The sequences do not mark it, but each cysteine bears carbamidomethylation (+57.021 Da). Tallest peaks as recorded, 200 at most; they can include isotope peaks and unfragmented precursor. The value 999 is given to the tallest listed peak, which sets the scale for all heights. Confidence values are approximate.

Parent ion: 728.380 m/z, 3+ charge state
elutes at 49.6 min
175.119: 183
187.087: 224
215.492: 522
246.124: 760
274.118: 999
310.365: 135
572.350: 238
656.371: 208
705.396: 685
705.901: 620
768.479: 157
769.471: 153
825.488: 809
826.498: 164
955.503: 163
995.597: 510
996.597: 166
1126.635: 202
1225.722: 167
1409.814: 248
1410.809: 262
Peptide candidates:
#1 SWASAGVDPSVMGIGPVPATKR (90%)
Mods: none | Chemical formula: C96H155N27O29S | Theoretical neutral mass: 2182.1205 Da | Matched intensity: 84% | Bonds covered: 9 of 21 | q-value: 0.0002 | Order taken from the database: S1-W2, A3-D8, P9-S10, G13-I14, P16-V17, P18-K21
Peak assignments: y1 = 175.119 | y5 = 572.350 | y7 = 768.479 | y8 = 825.488 | y10 = 995.597 | y11 = 1126.635 | y12 = 1225.722 | y14 = 1409.814 | y14^2 = 705.396 | y20^2 = 955.503 | b2 = 274.118 | a2 = 246.124 | y14^2 M+1 = 705.901 | y8 M+1 = 826.498 | y10 M+1 = 996.597 | y14 M+1 = 1410.809

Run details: Sample conditions: organism: biofilm bacterial community (Sphingomonas, Caulobacter, Acidovorax); material: biofilm scraped from pool wall; setting: storage pool for radioactive materials in a nuclear facility. Protein cleavage by trypsin. Acquired on Q Exactive HF.